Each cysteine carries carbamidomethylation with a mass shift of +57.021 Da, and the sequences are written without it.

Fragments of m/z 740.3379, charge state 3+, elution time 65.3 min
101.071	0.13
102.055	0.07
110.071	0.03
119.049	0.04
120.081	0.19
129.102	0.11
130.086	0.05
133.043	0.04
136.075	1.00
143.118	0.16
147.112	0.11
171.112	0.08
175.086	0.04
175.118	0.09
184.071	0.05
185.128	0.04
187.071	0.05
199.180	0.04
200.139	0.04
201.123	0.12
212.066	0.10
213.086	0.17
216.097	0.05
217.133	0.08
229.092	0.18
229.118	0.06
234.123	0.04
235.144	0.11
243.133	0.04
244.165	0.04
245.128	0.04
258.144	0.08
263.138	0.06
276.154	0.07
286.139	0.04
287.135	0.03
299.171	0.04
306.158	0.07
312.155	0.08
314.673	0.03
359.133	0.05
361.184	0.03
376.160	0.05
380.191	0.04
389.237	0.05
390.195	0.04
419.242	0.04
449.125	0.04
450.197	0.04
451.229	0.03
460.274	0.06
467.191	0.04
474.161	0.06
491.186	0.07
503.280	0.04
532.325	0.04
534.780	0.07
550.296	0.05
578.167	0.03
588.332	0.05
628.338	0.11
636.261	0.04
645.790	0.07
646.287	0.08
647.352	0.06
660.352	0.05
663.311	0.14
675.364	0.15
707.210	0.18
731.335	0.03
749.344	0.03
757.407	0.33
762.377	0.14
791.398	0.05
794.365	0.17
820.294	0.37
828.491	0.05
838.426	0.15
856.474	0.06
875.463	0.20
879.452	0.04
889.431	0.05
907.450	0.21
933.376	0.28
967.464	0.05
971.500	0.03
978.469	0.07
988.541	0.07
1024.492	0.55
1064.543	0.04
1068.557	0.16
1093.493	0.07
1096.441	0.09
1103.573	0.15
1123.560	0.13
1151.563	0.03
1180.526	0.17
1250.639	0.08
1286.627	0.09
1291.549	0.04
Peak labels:
- y1 +K, 147.112
- y2 +E, 276.154
- y3 +I, 389.237
- y4 +A, 460.274
- y5 +Q, 588.332
- y6 +S, 675.364
- y7 +Y, 838.426
- y8 +E, 967.464
- y9 +G, 1024.492
- y10 +V, 1123.560
- y11 +Y, 1286.627
- b4, 449.125
- b5 +E, 578.167
- b6 +E, 707.210
- b7 +L, 820.294
- b8 +I, 933.376
- b9 +Y, 1096.441
- y1-18, 129.102
- y1-17, 130.086
- y2-18, 258.144
- a1, 133.043
- internal-VGE, 286.139
- internal-SQA, 287.135
- internal-YSQA, 450.197
- imm. Q, 101.071
- imm. E, 102.055
- imm. Y, 136.075
Candidate peptides: {"CAGCEELIYVGEYSQAIEK": "very strong, 99%"}
Modified residues: only the fixed ones
Formula: C95H147N23O34S2
Monoisotopic mass: 2217.9922 Da
Precursor mass error: -0.2 ppm
Matched intensity: 42%
Bond coverage: 15 of 18
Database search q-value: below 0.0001
From protein: Testin-like (LOC116301241, A0A6P8IHD7)
Measured neutral mass: 2217.992 Da
Likely co-fragmented peptide: NNFDILVCIQDK (2+), giving b2 229.092, b3 376.160, y3 390.195, b4 491.186, y4 503.280, y5 663.311, y6 762.377, y7 875.463, y8 988.541, y9 1103.573, y10 1250.639

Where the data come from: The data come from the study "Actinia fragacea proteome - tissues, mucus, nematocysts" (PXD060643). Origin (species): Actinia fragacea. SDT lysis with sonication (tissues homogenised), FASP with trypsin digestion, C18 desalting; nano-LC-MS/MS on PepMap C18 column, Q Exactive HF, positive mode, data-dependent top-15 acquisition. Experimental condition: material: nematocysts; extract: SDT buffer protein extract, trypsin digest. The peptides come from proteins digested with trypsin. The instrument in this experiment was Q Exactive HF.